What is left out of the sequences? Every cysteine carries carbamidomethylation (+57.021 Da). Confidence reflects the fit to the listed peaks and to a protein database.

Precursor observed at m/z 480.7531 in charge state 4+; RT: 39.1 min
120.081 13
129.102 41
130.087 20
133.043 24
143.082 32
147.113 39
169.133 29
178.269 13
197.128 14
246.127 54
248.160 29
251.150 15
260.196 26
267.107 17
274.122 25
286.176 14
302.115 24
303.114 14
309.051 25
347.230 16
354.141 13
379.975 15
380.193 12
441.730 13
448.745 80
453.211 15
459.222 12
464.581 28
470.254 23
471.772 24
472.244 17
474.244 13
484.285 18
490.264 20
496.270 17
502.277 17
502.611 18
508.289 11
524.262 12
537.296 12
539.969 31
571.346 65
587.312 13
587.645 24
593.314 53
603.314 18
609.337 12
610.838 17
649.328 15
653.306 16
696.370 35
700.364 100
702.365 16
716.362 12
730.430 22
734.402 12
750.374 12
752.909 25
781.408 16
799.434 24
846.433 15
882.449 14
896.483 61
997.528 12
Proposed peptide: [Carbamyl]-VCLLHEKTPVSEHVTK
How sure: very likely
PTMs: carbamylation on the N-terminus
Theoretical neutral mass: 1918.9935 Da
Share of listed intensity explained: 64%
Bond coverage: 12 of 15
Matched peaks: y1-H2O = 129.102, y1-NH3 = 130.087, imm(C(cam)) = 133.043, b1 = 143.082, y1 = 147.113, internal-PV-CO = 169.133, internal-PV = 197.128, internal-CL-CO = 246.127, y2 = 248.160, internal-LH = 251.150, internal-HE = 267.107, internal-CL = 274.122, b2 = 303.114, y3 = 347.230, internal-SEH = 354.141, internal-LHE = 380.193, y8 2+ = 448.745, internal-VSEH = 453.211, y12 3+ = 464.581, y4 = 484.285, y9-H2O 2+ = 490.264, y13 3+ = 502.277, y13 3+ iso1 = 502.611, internal-LHEK = 508.289, internal-CLLH = 524.262, y14 3+ = 539.969, y15 3+ = 593.314, internal-PVSEHV = 649.328, y12 2+ = 696.370, y6 = 700.364, y13 2+ = 752.909, y7 = 799.434, y8 = 896.483, y9 = 997.528

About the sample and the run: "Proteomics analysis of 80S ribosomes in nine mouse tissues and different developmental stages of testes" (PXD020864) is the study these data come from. Sampled organism(s): Mus musculus. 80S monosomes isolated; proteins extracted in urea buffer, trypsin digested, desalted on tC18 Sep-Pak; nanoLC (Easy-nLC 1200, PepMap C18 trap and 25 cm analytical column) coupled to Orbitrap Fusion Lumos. Recorded for this sample: material: liver; time: adult; extract: 80S ribosome (monosome) proteins. Digestion protease: trypsin. Acquisition details: instrument Orbitrap Fusion Lumos, fragmentation HCD.